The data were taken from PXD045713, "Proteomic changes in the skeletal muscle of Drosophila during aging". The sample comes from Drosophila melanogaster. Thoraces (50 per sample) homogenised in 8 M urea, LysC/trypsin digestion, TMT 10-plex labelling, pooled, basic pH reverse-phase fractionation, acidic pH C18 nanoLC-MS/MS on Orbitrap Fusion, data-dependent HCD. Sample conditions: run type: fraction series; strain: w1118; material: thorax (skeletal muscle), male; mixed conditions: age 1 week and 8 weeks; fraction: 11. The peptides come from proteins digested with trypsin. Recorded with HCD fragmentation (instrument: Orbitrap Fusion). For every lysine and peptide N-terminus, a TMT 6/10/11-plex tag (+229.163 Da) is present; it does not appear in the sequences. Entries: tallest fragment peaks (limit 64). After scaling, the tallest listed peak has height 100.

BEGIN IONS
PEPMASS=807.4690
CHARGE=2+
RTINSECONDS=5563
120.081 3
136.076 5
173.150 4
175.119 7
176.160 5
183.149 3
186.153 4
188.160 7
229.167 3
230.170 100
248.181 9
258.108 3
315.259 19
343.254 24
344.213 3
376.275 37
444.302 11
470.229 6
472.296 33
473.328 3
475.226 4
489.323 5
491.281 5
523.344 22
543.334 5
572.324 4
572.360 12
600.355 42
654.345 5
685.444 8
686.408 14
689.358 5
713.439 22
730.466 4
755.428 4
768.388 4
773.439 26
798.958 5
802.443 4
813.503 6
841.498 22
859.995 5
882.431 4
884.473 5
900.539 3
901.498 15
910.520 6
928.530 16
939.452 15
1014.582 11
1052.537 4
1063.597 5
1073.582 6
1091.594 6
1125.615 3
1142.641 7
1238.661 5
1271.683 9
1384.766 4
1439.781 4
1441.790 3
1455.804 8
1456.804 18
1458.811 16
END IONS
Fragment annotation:
376.275,y1 +K
523.344,y2 +F
686.408,y3 +Y
773.439,y4 +S
901.498,y5 +Q
1014.582,y6 +L
1142.641,y7 +Q
1271.683,y8 +E
343.254,b1 +L
472.296,b2 +E
600.355,b3 +Q
713.439,b4 +L
841.498,b5 +Q
928.530,b6 +S
1091.594,b7 +Y
1238.661,b8 +F
755.428,y4-H2O
884.473,y5-NH3
1125.615,y7-NH3
910.520,b6-H2O
1073.582,b7-H2O
315.259,a1
444.302,a2
572.360,a3
685.444,a4
813.503,a5
900.539,a6
1063.597,a7
798.958,p-NH3²⁺
258.108,EQ internal
120.081,imm F
136.076,imm Y
230.170,tag ion
Candidates:
1) LEQLQSYFK - 0.99
Mods: only the fixed ones
Chemical formula: C70[13C]8H122N14[15N]2O20
Calculated mass: 1612.9230 Da
Intensity explained: 74%
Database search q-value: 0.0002
Measured neutral mass: 1612.923 Da
Order not shown by the fragments: none